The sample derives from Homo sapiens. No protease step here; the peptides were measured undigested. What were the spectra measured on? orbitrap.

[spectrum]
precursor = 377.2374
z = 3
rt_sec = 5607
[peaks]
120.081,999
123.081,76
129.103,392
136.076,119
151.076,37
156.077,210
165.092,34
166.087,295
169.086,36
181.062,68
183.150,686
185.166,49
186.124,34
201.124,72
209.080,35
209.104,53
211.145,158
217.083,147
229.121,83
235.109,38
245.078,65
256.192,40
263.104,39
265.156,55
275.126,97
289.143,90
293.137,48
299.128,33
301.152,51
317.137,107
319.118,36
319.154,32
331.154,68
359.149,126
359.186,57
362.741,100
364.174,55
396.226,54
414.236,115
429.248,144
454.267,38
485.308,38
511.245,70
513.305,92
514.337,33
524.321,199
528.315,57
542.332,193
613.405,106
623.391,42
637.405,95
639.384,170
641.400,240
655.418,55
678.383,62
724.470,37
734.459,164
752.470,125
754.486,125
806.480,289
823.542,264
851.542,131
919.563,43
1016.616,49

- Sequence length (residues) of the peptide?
  It contains 10 residues.

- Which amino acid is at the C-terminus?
  That is phenylalanine (F).

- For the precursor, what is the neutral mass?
  1128.690 Da. Working: subtract the proton mass 1.00728 from the m/z, then multiply by 3.

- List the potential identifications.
  LPIKDGKLVF
Estimated probability: 99%
Runners-up: n/a

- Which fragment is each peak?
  {"y1": 166.09, "y2": 265.16, "y6": 678.38, "y7": 806.48, "y8": 919.56, "y9": 1016.62, "b2": 211.15, "b7": 752.47, "b7-H2O": 734.46, "a2": 183.15, "a7": 724.47, "int. KDG": 301.15, "int. IKDG": 414.24, "int. KDGK": 429.25, "int. PIKD": 454.27, "int. PIKDGK": 639.38, "imm. F": 120.08}

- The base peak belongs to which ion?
  It is imm. F at m/z 120.081: the immonium ion of phenylalanine.

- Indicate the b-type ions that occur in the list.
  b2 and b7.

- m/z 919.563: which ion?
  The peak at m/z 919.563 is assigned to y8, which represents the last 8 residues (IKDGKLVF), charge 1+.